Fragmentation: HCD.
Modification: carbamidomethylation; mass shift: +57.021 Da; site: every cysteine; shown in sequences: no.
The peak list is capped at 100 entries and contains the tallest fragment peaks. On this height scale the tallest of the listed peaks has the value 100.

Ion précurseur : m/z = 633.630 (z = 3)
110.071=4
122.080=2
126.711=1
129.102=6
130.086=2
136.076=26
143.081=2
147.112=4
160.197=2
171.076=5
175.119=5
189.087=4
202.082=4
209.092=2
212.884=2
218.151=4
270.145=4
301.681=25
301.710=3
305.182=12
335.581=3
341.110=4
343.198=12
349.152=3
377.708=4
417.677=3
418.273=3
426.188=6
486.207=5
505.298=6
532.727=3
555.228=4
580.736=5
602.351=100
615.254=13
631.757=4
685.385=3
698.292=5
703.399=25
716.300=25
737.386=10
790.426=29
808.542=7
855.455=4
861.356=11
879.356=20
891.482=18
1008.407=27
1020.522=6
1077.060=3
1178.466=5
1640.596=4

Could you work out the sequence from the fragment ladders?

The neutral mass of the precursor (m/z 633.630, 3+) is 1897.868 Da.

Starting from water plus a proton (19.018), the y series reads from the C-terminus:
y1 147.112: +128.094 = K
y2 218.151: +71.039 = A
y3 305.182: +87.031 = S
y4 418.273: +113.091 = L/I
y5 505.298: +87.025 = S
y6 602.351: +97.053 = P
y7 703.399: +101.048 = T
y8 790.426: +87.027 = S
y9 891.482: +101.056 = T
y10 1020.522: +129.040 = E
End of the y ladder to MH+: 878.35 = a gap (residues unknown)

b ions in order from the N-terminus, measured from a proton (1.007):
b2 202.082: +201.075 = a gap consistent with N + S
b3 349.152: +147.070 = F
b4 486.207: +137.055 = H
b5 615.254: +129.047 = E
b6 716.300: +101.046 = T
b7 879.356: +163.056 = Y
b8 1008.407: +129.051 = E

Result: (201.075 Da)FHETYETSTPSLSAK, incomplete where a mass is shown. Mass does not tell L from I, so L stands for either.

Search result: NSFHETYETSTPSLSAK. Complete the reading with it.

- NS: calculated 201.075, observed 201.075
The whole peptide comes to 1897.869 Da, against 1897.868 measured.

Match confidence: high, 99%
Assignments:
147.112,y1
218.151,y2
305.182,y3
418.273,y4
505.298,y5
602.351,y6
301.681,y6++
703.399,y7
790.426,y8
891.482,y9
1020.522,y10
202.082,b2
349.152,b3
486.207,b4
615.254,b5
716.300,b6
879.356,b7
1008.407,b8
555.228,b9++
129.102,y1-H2O
130.086,y1-NH3
685.385,y7-H2O
343.198,y7-H2O++
698.292,b6-H2O
861.356,b7-H2O
1178.466,b10-H2O
171.076,internal TS-H2O
189.087,internal TS
110.071,H immonium
136.076,Y immonium